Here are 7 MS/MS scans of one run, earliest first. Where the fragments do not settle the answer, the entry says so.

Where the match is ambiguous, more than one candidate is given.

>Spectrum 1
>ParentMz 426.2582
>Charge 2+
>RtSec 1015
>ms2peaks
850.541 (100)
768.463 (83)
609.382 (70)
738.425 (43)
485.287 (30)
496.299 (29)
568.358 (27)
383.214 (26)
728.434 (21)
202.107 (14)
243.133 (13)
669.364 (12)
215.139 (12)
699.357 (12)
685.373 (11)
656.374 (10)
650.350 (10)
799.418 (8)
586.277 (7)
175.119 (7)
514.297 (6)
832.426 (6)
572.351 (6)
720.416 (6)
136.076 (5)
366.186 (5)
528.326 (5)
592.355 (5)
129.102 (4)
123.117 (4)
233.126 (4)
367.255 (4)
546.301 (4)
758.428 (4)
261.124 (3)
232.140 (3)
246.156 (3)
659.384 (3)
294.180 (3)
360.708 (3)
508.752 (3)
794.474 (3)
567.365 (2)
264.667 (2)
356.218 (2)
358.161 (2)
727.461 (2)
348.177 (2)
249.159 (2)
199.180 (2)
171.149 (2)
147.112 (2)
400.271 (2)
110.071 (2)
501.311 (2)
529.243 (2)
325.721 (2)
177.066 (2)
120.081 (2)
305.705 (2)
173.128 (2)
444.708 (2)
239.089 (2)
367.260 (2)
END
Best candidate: LELIHAR
ID confidence: near certain
Ions assigned: y1 at 175.119, y2 at 246.156, y3 at 383.214, y4 at 496.299, y5 at 609.382, y6 at 738.425, b2 at 243.133, b3 at 356.218, y3-NH3 at 366.186, y5-NH3 at 592.355, y6-H2O at 720.416, y6-H2O^2+ at 360.708, b6-H2O at 659.384, a2 at 215.139, Imm-H at 110.071

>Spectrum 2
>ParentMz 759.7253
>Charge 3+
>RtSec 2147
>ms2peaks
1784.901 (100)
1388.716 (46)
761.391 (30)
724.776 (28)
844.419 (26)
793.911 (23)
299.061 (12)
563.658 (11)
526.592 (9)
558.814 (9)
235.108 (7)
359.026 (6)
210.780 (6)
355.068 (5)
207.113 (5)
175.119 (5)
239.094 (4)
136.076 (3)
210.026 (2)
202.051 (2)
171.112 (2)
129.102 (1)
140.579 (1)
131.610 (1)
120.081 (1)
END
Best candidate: AYVSAPTPTPPADC(+57.02)QLYLRR with an M+1 precursor
ID confidence: likely
Ions assigned: y1 at 175.119, y11 at 1388.716, y13^2+ at 793.911, y15 at 1784.901, b2 at 235.108, a2 at 207.113, Imm-Y at 136.076

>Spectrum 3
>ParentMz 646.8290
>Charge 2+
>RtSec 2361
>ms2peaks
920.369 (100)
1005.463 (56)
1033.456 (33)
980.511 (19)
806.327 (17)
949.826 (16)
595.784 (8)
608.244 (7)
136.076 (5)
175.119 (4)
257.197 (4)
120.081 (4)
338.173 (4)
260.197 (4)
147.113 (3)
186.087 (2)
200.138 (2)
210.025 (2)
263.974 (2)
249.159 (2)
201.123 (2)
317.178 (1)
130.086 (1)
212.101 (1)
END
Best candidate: (+27.99)-RDETFENIIK
ID confidence: long shot
Ions assigned: y1 at 147.113, y2 at 260.197, b6 at 806.327, b7 at 920.369, b8 at 1033.456, y1-NH3 at 130.086, a8 at 1005.463, Imm-F at 120.081

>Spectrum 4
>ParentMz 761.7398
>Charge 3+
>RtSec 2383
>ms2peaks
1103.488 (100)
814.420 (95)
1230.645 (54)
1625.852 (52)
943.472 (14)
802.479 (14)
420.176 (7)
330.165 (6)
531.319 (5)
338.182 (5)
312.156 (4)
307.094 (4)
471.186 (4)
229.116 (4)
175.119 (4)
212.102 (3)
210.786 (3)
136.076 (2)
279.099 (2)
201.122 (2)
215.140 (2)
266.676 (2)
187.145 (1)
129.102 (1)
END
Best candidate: VETIVDPNLANDQAAVTEKVR with an M+1 precursor
ID confidence: very likely
Ions assigned: y1 at 175.119, y4 at 531.319, y7 at 802.479, y11 at 1230.645, y15 at 1625.852, b2 at 229.116, b3 at 330.165, b3-H2O at 312.156, a2 at 201.122

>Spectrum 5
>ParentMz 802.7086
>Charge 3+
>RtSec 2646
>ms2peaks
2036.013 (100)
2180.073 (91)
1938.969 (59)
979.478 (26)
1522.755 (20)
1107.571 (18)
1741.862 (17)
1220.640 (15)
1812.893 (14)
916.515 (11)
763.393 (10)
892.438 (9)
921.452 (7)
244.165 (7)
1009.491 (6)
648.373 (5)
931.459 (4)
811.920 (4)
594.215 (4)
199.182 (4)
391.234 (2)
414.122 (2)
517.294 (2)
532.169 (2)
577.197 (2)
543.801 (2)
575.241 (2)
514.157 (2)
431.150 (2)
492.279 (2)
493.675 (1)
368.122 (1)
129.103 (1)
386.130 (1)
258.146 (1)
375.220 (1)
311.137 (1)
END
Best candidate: DSNNYAGYEATLKSEN(+0.98)GVTFPK
ID confidence: near certain
Ions assigned: y2 at 244.165, y3 at 391.234, y4 at 492.279, y6 at 648.373, y7 at 763.393, y8 at 892.438, y9 at 979.478, y10 at 1107.571, y11 at 1220.640, y16 at 1741.862, y17 at 1812.893, b4 at 431.150, b5 at 594.215, y1-H2O at 129.103, b4-NH3 at 414.122, b5-NH3 at 577.197, int(GVT) at 258.146

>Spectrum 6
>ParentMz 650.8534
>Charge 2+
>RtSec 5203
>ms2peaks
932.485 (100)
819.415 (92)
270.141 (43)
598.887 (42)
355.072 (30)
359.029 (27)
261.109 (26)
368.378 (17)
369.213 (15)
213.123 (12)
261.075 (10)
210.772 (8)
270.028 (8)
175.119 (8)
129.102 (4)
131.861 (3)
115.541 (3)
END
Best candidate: (+27.99)-ALGVLSQGVWSR
ID confidence: long shot
Ions assigned: y1 at 175.119, y7 at 819.415, y8 at 932.485, b2 at 213.123, b3 at 270.141, b4 at 369.213

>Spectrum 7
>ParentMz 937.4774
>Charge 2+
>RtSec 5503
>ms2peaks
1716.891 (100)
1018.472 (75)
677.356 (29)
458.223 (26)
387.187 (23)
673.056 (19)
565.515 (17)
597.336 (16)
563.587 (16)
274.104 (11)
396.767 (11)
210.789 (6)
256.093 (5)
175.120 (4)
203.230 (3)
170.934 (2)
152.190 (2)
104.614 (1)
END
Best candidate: (+27.99)-STGLAITALPEDFAFHR
ID confidence: toss-up
Ions assigned: y1 at 175.120, y5 at 677.356, y8 at 1018.472, b3 at 274.104, b4 at 387.187, b5 at 458.223, b3-H2O at 256.093

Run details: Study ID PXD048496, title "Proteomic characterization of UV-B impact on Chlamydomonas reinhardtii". The sample was obtained from Chlamydomonas reinhardtii. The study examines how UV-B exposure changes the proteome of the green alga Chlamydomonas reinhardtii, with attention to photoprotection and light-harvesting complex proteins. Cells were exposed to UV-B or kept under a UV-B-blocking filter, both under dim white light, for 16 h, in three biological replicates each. enzyme=trypsin. Instrument for these spectra: Q Exactive HF.